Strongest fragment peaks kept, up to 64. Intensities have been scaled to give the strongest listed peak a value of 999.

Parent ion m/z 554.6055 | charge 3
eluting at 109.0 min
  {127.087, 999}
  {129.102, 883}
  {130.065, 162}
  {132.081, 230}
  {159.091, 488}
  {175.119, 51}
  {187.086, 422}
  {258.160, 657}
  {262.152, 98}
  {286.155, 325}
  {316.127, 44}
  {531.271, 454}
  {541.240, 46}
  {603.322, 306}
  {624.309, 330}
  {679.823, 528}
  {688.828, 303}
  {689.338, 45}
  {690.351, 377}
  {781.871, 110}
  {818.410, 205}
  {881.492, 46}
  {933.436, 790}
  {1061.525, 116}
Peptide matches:
- VWEWKDQSGGNISR 99%
Mods: none
Molecular formula: C73H108N22O23
Calculated monoisotopic mass: 1660.7958 Da
Error: -0.7 ppm
Share of listed intensity explained: 65%
Bond coverage: 10 of 13
Organism: Pseudomonas putida
Measured neutral mass: 1660.795 Da
Fragment annotation: 175.119: y1, 262.152: y2, 603.322: y6, 690.351: y7, 818.410: y8, 933.436: y9, 1061.525: y10, 531.271: y10(2+), 624.309: y11(2+), 688.828: y12(2+), 781.871: y13(2+), 286.155: b2, 679.823: y12-H2O(2+), 258.160: a2, 316.127: int. WE, 159.091: immonium W

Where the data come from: The origin of the sample is Pseudomonas putida KT2440. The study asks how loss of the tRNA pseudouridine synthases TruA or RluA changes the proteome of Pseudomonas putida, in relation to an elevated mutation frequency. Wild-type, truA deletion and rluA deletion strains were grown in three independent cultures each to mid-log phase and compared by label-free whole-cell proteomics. Experimental condition: strain: PaW85 (KT2440 isogenic); material: whole cells; genotype: rluA deletion; medium: M9 glucose + casamino acids; time: mid-log phase. Digested with trypsin. Acquisition instrument: LTQ Orbitrap XL.